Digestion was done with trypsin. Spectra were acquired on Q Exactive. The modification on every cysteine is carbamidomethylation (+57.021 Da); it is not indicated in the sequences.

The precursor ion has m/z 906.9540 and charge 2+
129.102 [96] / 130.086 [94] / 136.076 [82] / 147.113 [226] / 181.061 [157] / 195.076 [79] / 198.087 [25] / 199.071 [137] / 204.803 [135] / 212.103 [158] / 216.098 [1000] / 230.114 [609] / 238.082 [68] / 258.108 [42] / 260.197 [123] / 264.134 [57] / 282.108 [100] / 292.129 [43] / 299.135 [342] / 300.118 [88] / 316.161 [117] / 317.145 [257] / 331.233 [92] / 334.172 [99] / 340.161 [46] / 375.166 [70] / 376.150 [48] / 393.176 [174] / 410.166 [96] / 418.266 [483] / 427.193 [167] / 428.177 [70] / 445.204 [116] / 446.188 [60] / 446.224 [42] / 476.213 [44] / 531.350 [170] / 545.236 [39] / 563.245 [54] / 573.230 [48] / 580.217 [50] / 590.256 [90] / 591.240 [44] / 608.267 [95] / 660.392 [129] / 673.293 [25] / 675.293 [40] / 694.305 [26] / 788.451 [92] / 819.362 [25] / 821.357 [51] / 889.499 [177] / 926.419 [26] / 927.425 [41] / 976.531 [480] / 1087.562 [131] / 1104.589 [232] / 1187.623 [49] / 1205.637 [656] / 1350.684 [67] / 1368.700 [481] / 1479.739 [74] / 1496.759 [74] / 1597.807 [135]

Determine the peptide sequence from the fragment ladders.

In neutral form, the 2+ precursor at m/z 906.9540 has a mass of 1811.893 Da.

y ions read from the C-terminal end; the starting point is water plus a proton (19.018):
y1 147.113: +128.095 = K
y2 260.197: +113.084 = L/I
y3 331.233: +71.036 = A
y4 418.266: +87.033 = S
y5 531.350: +113.084 = L/I
y6 660.392: +129.042 = E
y7 788.451: +128.059 = Q
y8 889.499: +101.048 = T
y9 976.531: +87.032 = S
y10 1104.589: +128.058 = Q
y11 1205.637: +101.048 = T
y12 1368.700: +163.063 = Y
y13 1496.759: +128.059 = Q
y14 1597.807: +101.048 = T
How far from the last y ion to MH+? 215.09 = a gap that may be N + T, or Q + S (this step gives no order)

With a proton (1.007) as the starting point, the b ladder from the N-terminus reads:
b2 216.098: +215.091 = a gap that may be N + T, or Q + S (this step gives no order)
b3 317.145: +101.047 = T
b4 445.204: +128.059 = Q
b5 608.267: +163.063 = Y

So far the sequence reads [gap 215.091]TQYTQSTQELSALK, with masses in place of the unread parts. I and L are not distinguished.

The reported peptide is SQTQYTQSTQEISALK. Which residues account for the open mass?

- SQ: calculated 215.091, observed 215.091
Whole peptide: calculated 1811.890 Da, measured 1811.893.

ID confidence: confident
Assignments: 129.102: y1-H2O | 130.086: y1-NH3 | 136.076: Y immonium | 147.113: y1 | 198.087: b2-H2O | 199.071: b2-NH3 | 212.103: QT-H2O internal | 216.098: b2 | 230.114: QT internal | 258.108: QE internal | 260.197: y2 | 264.134: QY-CO internal | 292.129: QY internal | 299.135: b3-H2O | 300.118: b3-NH3 | 317.145: b3 | 331.233: y3 | 375.166: TQY-H2O internal | 393.176: TQY internal | 418.266: y4 | 427.193: b4-H2O | 428.177: b4-NH3 | 445.204: b4 | 446.188: STQE internal | 531.350: y5 | 590.256: b5-H2O | 591.240: b5-NH3 | 608.267: b5 | 660.392: y6 | 788.451: y7 | 819.362: b7-H2O | 889.499: y8 | 976.531: y9 | 1087.562: y10-NH3 | 1104.589: y10 | 1187.623: y11-H2O | 1205.637: y11 | 1350.684: y12-H2O | 1368.700: y12 | 1479.739: y13-NH3 | 1496.759: y13 | 1597.807: y14